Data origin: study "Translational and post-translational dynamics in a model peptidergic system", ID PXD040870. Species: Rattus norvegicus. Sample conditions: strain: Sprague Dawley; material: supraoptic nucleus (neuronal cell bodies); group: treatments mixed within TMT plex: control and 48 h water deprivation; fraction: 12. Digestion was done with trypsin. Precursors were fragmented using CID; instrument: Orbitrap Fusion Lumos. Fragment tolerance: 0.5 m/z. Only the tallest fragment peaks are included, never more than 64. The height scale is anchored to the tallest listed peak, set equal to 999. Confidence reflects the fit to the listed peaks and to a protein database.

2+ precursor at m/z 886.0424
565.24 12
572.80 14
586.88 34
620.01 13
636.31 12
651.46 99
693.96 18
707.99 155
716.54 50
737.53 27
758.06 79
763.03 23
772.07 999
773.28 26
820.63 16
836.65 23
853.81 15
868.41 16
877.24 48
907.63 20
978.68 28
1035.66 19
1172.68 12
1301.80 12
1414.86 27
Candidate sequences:
1. [+304.2071]-K[+304.2071]VAAGHELQPL - 99%
PTMs: a TMTpro tag on the N-terminus and a TMTpro tag on K1
Calculated mass: 1770.0649 Da
Bonds covered: 9 of 10
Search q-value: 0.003
Precursor neutral mass: 1770.070 Da
Specificity: one end was not made by the enzyme
Residues whose order the peaks leave open: P10-L11
What each peak is:
565.24 12 unknown
572.80 14 unknown
586.88 34 b6++
620.01 13 unknown
636.31 12 unknown
651.46 99 b7++
693.96 18 unknown
707.99 155 b8++
716.54 50 unknown
737.53 27 b1
758.06 79 unknown
763.03 23 b9-H2O++
772.07 999 b9++
773.28 26 unknown
820.63 16 unknown
836.65 23 b2
853.81 15 unknown
868.41 16 unknown
877.24 48 prec-H2O++
907.63 20 b3
978.68 28 b4
1035.66 19 b5
1172.68 12 unknown
1301.80 12 b7
1414.86 27 b8